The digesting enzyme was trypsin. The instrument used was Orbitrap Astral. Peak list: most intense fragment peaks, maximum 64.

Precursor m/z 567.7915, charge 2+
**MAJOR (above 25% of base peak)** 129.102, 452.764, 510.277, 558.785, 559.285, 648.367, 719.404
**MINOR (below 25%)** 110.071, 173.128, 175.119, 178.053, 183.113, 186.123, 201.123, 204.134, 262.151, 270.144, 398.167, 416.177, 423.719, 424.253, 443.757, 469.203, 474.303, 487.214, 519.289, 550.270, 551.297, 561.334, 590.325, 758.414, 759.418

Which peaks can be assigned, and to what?
175.119 -> y(1)+, 262.151 -> y(2)+, 474.303 -> y(4)+, 561.334 -> y(5)+, 648.367 -> y(6)+, 719.404 -> y(7)+, 424.253 -> y(8)++, 452.764 -> y(9)++, 510.277 -> y(10)++, 416.177 -> b(4)+, 487.214 -> b(5)+, 443.757 -> y(9)-H2O++, 398.167 -> b(4)-H2O+, 469.203 -> b(5)-H2O+, 558.785 -> parent-H2O++, 173.128 -> int(IS-CO), 183.113 -> int(IS-H2O), 186.123 -> int(GK), 201.123 -> int(IS), 559.285 -> parent-H2O++ 13C

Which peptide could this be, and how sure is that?
DDGKASSVISR
Confidence: secure, 99%
Close rivals: nothing close

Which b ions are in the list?
b4 and b5.